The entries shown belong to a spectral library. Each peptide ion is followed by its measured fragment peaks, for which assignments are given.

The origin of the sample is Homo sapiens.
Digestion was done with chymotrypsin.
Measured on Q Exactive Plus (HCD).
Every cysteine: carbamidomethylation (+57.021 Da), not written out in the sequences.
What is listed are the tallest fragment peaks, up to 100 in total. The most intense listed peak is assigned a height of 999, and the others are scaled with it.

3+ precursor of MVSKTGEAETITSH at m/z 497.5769
mass_to_charge:101.071, int:27
mass_to_charge:102.055, int:122, label:Imm-E
mass_to_charge:104.053, int:519, label:Imm-M
mass_to_charge:110.072, int:340, label:Imm-H
mass_to_charge:120.081, int:32
mass_to_charge:123.989, int:24
mass_to_charge:129.102, int:789
mass_to_charge:130.050, int:28
mass_to_charge:132.102, int:24
mass_to_charge:133.061, int:24
mass_to_charge:134.027, int:138
mass_to_charge:134.993, int:65
mass_to_charge:135.047, int:34
mass_to_charge:136.076, int:117
mass_to_charge:150.058, int:39
mass_to_charge:156.077, int:636, label:y(1)
mass_to_charge:158.100, int:390
mass_to_charge:159.077, int:33, label:int. TG
mass_to_charge:159.113, int:62, label:int. VS-28
mass_to_charge:165.054, int:33
mass_to_charge:173.092, int:36, label:int. EA-28
mass_to_charge:178.053, int:48
mass_to_charge:182.081, int:68
mass_to_charge:185.128, int:24
mass_to_charge:186.123, int:28
mass_to_charge:187.108, int:107, label:int. VS
mass_to_charge:187.144, int:89, label:int. TI-28
mass_to_charge:195.014, int:107
mass_to_charge:197.129, int:26, label:int. TI-18
mass_to_charge:198.123, int:58, label:int. SK-18
mass_to_charge:199.108, int:27
mass_to_charge:201.087, int:45, label:int. EA
mass_to_charge:201.123, int:63
mass_to_charge:203.121, int:999, label:a(2)
mass_to_charge:210.025, int:679
mass_to_charge:211.009, int:36
mass_to_charge:215.139, int:42, label:int. TI
mass_to_charge:216.134, int:348, label:int. SK
mass_to_charge:222.124, int:31
mass_to_charge:225.098, int:74, label:y(2)-18
mass_to_charge:229.121, int:35, label:y(4)^2
mass_to_charge:231.116, int:173, label:b(2)
mass_to_charge:240.134, int:25
mass_to_charge:242.150, int:31
mass_to_charge:243.109, int:285, label:y(2)
mass_to_charge:255.144, int:38
mass_to_charge:288.119, int:24, label:int. TGE
mass_to_charge:317.182, int:58, label:int. SKT
mass_to_charge:326.143, int:40, label:y(3)-18
mass_to_charge:344.156, int:401, label:y(3)
mass_to_charge:359.157, int:27, label:int. TGEA
mass_to_charge:367.209, int:110
mass_to_charge:370.249, int:60
mass_to_charge:385.219, int:45
mass_to_charge:387.271, int:27
mass_to_charge:416.255, int:33
mass_to_charge:439.226, int:25, label:y(4)-18
mass_to_charge:457.241, int:150, label:y(4)
mass_to_charge:467.222, int:27, label:b(9)^2
mass_to_charge:480.299, int:45
mass_to_charge:481.279, int:104
mass_to_charge:485.235, int:31
mass_to_charge:491.909, int:29
mass_to_charge:503.246, int:53
mass_to_charge:540.277, int:27, label:y(5)-18
mass_to_charge:556.274, int:24
mass_to_charge:558.288, int:261, label:y(5)
mass_to_charge:574.280, int:75
mass_to_charge:578.284, int:25, label:y(11)-18^2
mass_to_charge:587.293, int:88, label:y(11)^2
mass_to_charge:608.278, int:27
mass_to_charge:612.798, int:29
mass_to_charge:621.802, int:154, label:y(12)-18^2
mass_to_charge:622.779, int:37
mass_to_charge:630.807, int:290, label:y(12)^2
mass_to_charge:653.035, int:38
mass_to_charge:669.319, int:49, label:y(6)-18
mass_to_charge:671.337, int:80, label:y(13)-18^2
mass_to_charge:675.329, int:31
mass_to_charge:680.341, int:124, label:y(13)^2
mass_to_charge:684.317, int:27
mass_to_charge:685.320, int:32
mass_to_charge:687.331, int:86, label:y(6)
mass_to_charge:703.325, int:88
mass_to_charge:709.320, int:57
mass_to_charge:733.355, int:40, label:b(7)
mass_to_charge:740.355, int:35, label:y(7)-18
mass_to_charge:758.368, int:93, label:y(7)
mass_to_charge:767.333, int:28
mass_to_charge:786.364, int:41
mass_to_charge:804.383, int:71
mass_to_charge:808.389, int:41
mass_to_charge:814.366, int:24
mass_to_charge:815.351, int:23
mass_to_charge:887.405, int:31, label:y(8)
mass_to_charge:895.421, int:37
mass_to_charge:944.430, int:120, label:y(9)
mass_to_charge:1009.451, int:24
mass_to_charge:1027.468, int:90, label:y(10)-18
mass_to_charge:1045.480, int:191, label:y(10)
Match probability: 0.99

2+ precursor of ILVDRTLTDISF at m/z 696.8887
mass_to_charge:101.071, int:55
mass_to_charge:102.055, int:35
mass_to_charge:103.054, int:16
mass_to_charge:104.053, int:20
mass_to_charge:110.072, int:110
mass_to_charge:114.176, int:58
mass_to_charge:114.287, int:19
mass_to_charge:120.081, int:421, label:Imm-F
mass_to_charge:129.102, int:243
mass_to_charge:129.111, int:17
mass_to_charge:132.102, int:29
mass_to_charge:136.075, int:114
mass_to_charge:159.092, int:33
mass_to_charge:166.086, int:446, label:y(1)
mass_to_charge:169.097, int:16
mass_to_charge:173.128, int:45, label:int. IS-28
mass_to_charge:178.052, int:16
mass_to_charge:182.081, int:32
mass_to_charge:183.113, int:34, label:int. IS-18
mass_to_charge:183.149, int:42
mass_to_charge:185.165, int:52
mass_to_charge:187.108, int:16
mass_to_charge:187.144, int:23, label:int. TL-28
mass_to_charge:199.108, int:17
mass_to_charge:199.180, int:340, label:a(2)
mass_to_charge:200.139, int:94
mass_to_charge:201.123, int:134, label:int. IS
mass_to_charge:205.097, int:26
mass_to_charge:207.111, int:86
mass_to_charge:210.025, int:42
mass_to_charge:211.144, int:24
mass_to_charge:215.138, int:40, label:int. TL
mass_to_charge:217.082, int:37, label:int. TD
mass_to_charge:223.107, int:22
mass_to_charge:227.101, int:16
mass_to_charge:227.175, int:242, label:b(2)
mass_to_charge:228.133, int:50
mass_to_charge:229.118, int:29, label:int. DI
mass_to_charge:229.154, int:36
mass_to_charge:233.147, int:22
mass_to_charge:235.108, int:42, label:y(2)-18
mass_to_charge:242.150, int:26
mass_to_charge:251.151, int:17
mass_to_charge:253.091, int:24
mass_to_charge:253.118, int:523, label:y(2)
mass_to_charge:263.139, int:106
mass_to_charge:279.133, int:21
mass_to_charge:297.106, int:16
mass_to_charge:356.193, int:30
mass_to_charge:361.244, int:23
mass_to_charge:433.180, int:16
mass_to_charge:505.284, int:16, label:b(9)-18^2
mass_to_charge:514.292, int:78, label:b(9)^2
mass_to_charge:557.803, int:16
mass_to_charge:568.309, int:16
mass_to_charge:573.815, int:16
mass_to_charge:588.273, int:41
mass_to_charge:597.365, int:18, label:b(5)
mass_to_charge:621.353, int:16
mass_to_charge:692.883, int:17
mass_to_charge:702.350, int:52
mass_to_charge:706.390, int:20
mass_to_charge:706.888, int:21
mass_to_charge:756.416, int:21
mass_to_charge:783.506, int:24, label:a(7)
mass_to_charge:787.428, int:19
mass_to_charge:801.409, int:228
mass_to_charge:811.503, int:59, label:b(7)
mass_to_charge:812.486, int:24
mass_to_charge:813.434, int:20
mass_to_charge:814.431, int:23
mass_to_charge:815.405, int:17
mass_to_charge:819.400, int:22
mass_to_charge:886.480, int:39
mass_to_charge:894.535, int:21, label:b(8)-18
mass_to_charge:902.451, int:24
mass_to_charge:908.440, int:16
mass_to_charge:912.547, int:58, label:b(8)
mass_to_charge:914.491, int:106
mass_to_charge:952.506, int:20, label:y(8)
mass_to_charge:957.523, int:19
mass_to_charge:983.517, int:45
mass_to_charge:1001.523, int:56
mass_to_charge:1015.497, int:16
mass_to_charge:1027.576, int:999, label:b(9)
mass_to_charge:1027.770, int:19
mass_to_charge:1036.570, int:26
mass_to_charge:1037.557, int:18
mass_to_charge:1067.521, int:43
mass_to_charge:1068.554, int:20
mass_to_charge:1096.592, int:32
mass_to_charge:1114.578, int:36
mass_to_charge:1140.663, int:214, label:b(10)
mass_to_charge:1144.598, int:16
mass_to_charge:1166.603, int:134, label:y(10)
mass_to_charge:1209.695, int:49
mass_to_charge:1210.669, int:30, label:b(11)-17
mass_to_charge:1227.687, int:66, label:b(11)
mass_to_charge:1228.675, int:37
mass_to_charge:1279.682, int:29, label:y(11)
Match probability: 0.99

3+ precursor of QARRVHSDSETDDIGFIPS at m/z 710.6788
mass_to_charge:100.880, int:31
mass_to_charge:100.936, int:26
mass_to_charge:100.992, int:11
mass_to_charge:102.055, int:12, label:Imm-E
mass_to_charge:105.608, int:13
mass_to_charge:105.664, int:13
mass_to_charge:107.163, int:11
mass_to_charge:107.219, int:12
mass_to_charge:110.071, int:26, label:Imm-H
mass_to_charge:120.081, int:285, label:Imm-F
mass_to_charge:129.102, int:74
mass_to_charge:132.101, int:11
mass_to_charge:133.042, int:17
mass_to_charge:136.076, int:177
mass_to_charge:150.058, int:13
mass_to_charge:165.055, int:20
mass_to_charge:166.086, int:27
mass_to_charge:172.071, int:12
mass_to_charge:173.129, int:74
mass_to_charge:177.102, int:11, label:int. GF-28
mass_to_charge:182.081, int:53
mass_to_charge:185.092, int:17, label:y(2)-18
mass_to_charge:201.123, int:49
mass_to_charge:203.102, int:999, label:y(2)
mass_to_charge:205.098, int:12, label:int. GF
mass_to_charge:210.025, int:27
mass_to_charge:215.140, int:13
mass_to_charge:242.151, int:13
mass_to_charge:278.114, int:11
mass_to_charge:286.116, int:12
mass_to_charge:290.116, int:12
mass_to_charge:293.115, int:10
mass_to_charge:296.126, int:12
mass_to_charge:310.088, int:26
mass_to_charge:316.186, int:34, label:y(3)
mass_to_charge:336.122, int:13
mass_to_charge:450.162, int:22
mass_to_charge:475.749, int:146, label:b(8)^2
mass_to_charge:499.894, int:37
mass_to_charge:579.215, int:11
mass_to_charge:583.786, int:26, label:b(10)^2
mass_to_charge:584.296, int:12
mass_to_charge:598.370, int:28
mass_to_charge:634.323, int:12
mass_to_charge:642.836, int:15
mass_to_charge:681.372, int:12
mass_to_charge:682.837, int:13
mass_to_charge:683.328, int:73
mass_to_charge:683.467, int:65
mass_to_charge:689.380, int:31
mass_to_charge:691.824, int:123, label:b(12)^2
mass_to_charge:693.363, int:20
mass_to_charge:700.345, int:12
mass_to_charge:701.873, int:14
mass_to_charge:702.365, int:31
mass_to_charge:731.834, int:11
mass_to_charge:740.331, int:35, label:b(13)-18^2
mass_to_charge:740.829, int:53, label:b(13)-17^2
mass_to_charge:741.842, int:12
mass_to_charge:749.336, int:294, label:b(13)^2
mass_to_charge:759.897, int:16
mass_to_charge:797.381, int:16
mass_to_charge:805.882, int:23, label:b(14)^2
mass_to_charge:812.404, int:10
mass_to_charge:817.383, int:11
mass_to_charge:820.407, int:15
mass_to_charge:825.391, int:42, label:b(15)-18^2
mass_to_charge:825.881, int:73, label:b(15)-17^2
mass_to_charge:826.897, int:15
mass_to_charge:834.389, int:318, label:b(15)^2
mass_to_charge:835.913, int:13
mass_to_charge:845.356, int:16
mass_to_charge:860.922, int:29
mass_to_charge:861.437, int:15
mass_to_charge:884.922, int:27
mass_to_charge:885.415, int:54
mass_to_charge:890.928, int:10
mass_to_charge:893.926, int:224
mass_to_charge:898.919, int:49, label:b(16)-18^2
mass_to_charge:899.412, int:97, label:b(16)-17^2
mass_to_charge:902.465, int:17
mass_to_charge:907.923, int:467, label:b(16)^2
mass_to_charge:911.437, int:19
mass_to_charge:911.962, int:14
mass_to_charge:933.488, int:16
mass_to_charge:937.352, int:11
mass_to_charge:941.472, int:26
mass_to_charge:941.960, int:63
mass_to_charge:943.488, int:11
mass_to_charge:950.470, int:229
mass_to_charge:952.000, int:13
mass_to_charge:955.464, int:26, label:b(17)-18^2
mass_to_charge:955.958, int:41, label:b(17)-17^2
mass_to_charge:956.979, int:14
mass_to_charge:964.466, int:191, label:y(9)
mass_to_charge:1133.561, int:10
mass_to_charge:1178.581, int:14
mass_to_charge:1179.578, int:15
mass_to_charge:1219.577, int:21
mass_to_charge:1220.613, int:13
Match probability: 0.99

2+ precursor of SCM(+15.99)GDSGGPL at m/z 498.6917
mass_to_charge:101.071, int:62
mass_to_charge:102.055, int:90
mass_to_charge:104.053, int:79, label:Imm-M
mass_to_charge:105.066, int:44
mass_to_charge:110.071, int:202
mass_to_charge:113.071, int:20
mass_to_charge:116.071, int:45
mass_to_charge:120.081, int:270
mass_to_charge:127.087, int:67
mass_to_charge:129.066, int:23
mass_to_charge:129.102, int:336
mass_to_charge:130.050, int:38
mass_to_charge:132.102, int:67, label:y(1)
mass_to_charge:133.043, int:24, label:Imm-C(cam)
mass_to_charge:133.060, int:63
mass_to_charge:136.076, int:179
mass_to_charge:142.050, int:25
mass_to_charge:143.118, int:35
mass_to_charge:145.097, int:138
mass_to_charge:150.058, int:41
mass_to_charge:155.081, int:93
mass_to_charge:156.076, int:115
mass_to_charge:159.076, int:22
mass_to_charge:165.054, int:70
mass_to_charge:166.086, int:63
mass_to_charge:173.092, int:107
mass_to_charge:173.128, int:68
mass_to_charge:178.053, int:58
mass_to_charge:182.081, int:123
mass_to_charge:183.112, int:23
mass_to_charge:183.149, int:44
mass_to_charge:185.165, int:36
mass_to_charge:186.123, int:48
mass_to_charge:187.071, int:23
mass_to_charge:199.071, int:19
mass_to_charge:199.108, int:29
mass_to_charge:200.139, int:117
mass_to_charge:201.124, int:43
mass_to_charge:205.064, int:41
mass_to_charge:205.082, int:45
mass_to_charge:210.025, int:148
mass_to_charge:212.103, int:22, label:int. GGP
mass_to_charge:215.103, int:21
mass_to_charge:217.082, int:29
mass_to_charge:226.119, int:23
mass_to_charge:227.102, int:24
mass_to_charge:228.135, int:46
mass_to_charge:229.118, int:21
mass_to_charge:229.154, int:999, label:y(2)
mass_to_charge:233.165, int:27
mass_to_charge:234.109, int:26
mass_to_charge:240.134, int:34
mass_to_charge:248.071, int:62, label:b(2)
mass_to_charge:251.150, int:29
mass_to_charge:266.125, int:22
mass_to_charge:269.014, int:24
mass_to_charge:286.176, int:71, label:y(3)
mass_to_charge:320.092, int:52, label:int. M(+15.99)GD
mass_to_charge:343.197, int:24, label:y(4)
mass_to_charge:347.101, int:79
mass_to_charge:351.202, int:24
mass_to_charge:356.109, int:22
mass_to_charge:395.106, int:25, label:b(3)
mass_to_charge:427.550, int:27
mass_to_charge:456.272, int:39
mass_to_charge:478.987, int:45
mass_to_charge:480.123, int:50, label:int. CM(+15.99)GD
mass_to_charge:481.240, int:25
mass_to_charge:489.748, int:104
mass_to_charge:490.242, int:52
mass_to_charge:503.150, int:19
mass_to_charge:509.588, int:31
mass_to_charge:521.160, int:25
mass_to_charge:521.255, int:42
mass_to_charge:549.138, int:24, label:b(5)-18
mass_to_charge:567.156, int:49, label:b(5)
mass_to_charge:599.276, int:28
mass_to_charge:613.219, int:21
mass_to_charge:617.332, int:26
mass_to_charge:640.821, int:32
mass_to_charge:658.705, int:38
mass_to_charge:668.207, int:22
mass_to_charge:685.318, int:24, label:y(8)-64
mass_to_charge:686.218, int:66
mass_to_charge:693.188, int:22
mass_to_charge:703.336, int:26
mass_to_charge:704.230, int:117, label:b(8)-64
mass_to_charge:705.223, int:21
mass_to_charge:707.329, int:28
mass_to_charge:732.198, int:42
mass_to_charge:746.374, int:28
mass_to_charge:750.218, int:178, label:b(8)-18
mass_to_charge:751.349, int:25
mass_to_charge:768.228, int:198, label:b(8)
mass_to_charge:768.373, int:22
mass_to_charge:816.419, int:20
mass_to_charge:820.362, int:55
mass_to_charge:823.434, int:77
mass_to_charge:865.400, int:28
mass_to_charge:884.352, int:84
Match probability: 0.99